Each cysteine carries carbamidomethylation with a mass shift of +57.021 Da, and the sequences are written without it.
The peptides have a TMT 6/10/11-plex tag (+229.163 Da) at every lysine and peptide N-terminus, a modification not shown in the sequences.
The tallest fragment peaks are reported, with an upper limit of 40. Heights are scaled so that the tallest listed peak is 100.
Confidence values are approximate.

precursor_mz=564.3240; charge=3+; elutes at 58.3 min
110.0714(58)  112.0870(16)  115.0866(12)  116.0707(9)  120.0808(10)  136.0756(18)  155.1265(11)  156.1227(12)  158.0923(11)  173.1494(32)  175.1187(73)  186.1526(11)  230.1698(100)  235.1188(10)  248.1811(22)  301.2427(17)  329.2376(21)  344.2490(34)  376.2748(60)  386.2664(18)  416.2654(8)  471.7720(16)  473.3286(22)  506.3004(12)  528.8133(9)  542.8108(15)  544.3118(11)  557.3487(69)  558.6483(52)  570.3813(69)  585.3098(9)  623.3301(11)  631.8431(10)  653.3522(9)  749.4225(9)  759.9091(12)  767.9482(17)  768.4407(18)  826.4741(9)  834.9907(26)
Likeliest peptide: no peptide assigned
Neutral mass: 1689.950 Da

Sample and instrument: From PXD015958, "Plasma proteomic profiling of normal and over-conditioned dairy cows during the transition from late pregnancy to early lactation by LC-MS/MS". Derived from Bos taurus. Digested with trypsin. Mass spectrometer: Q Exactive Plus.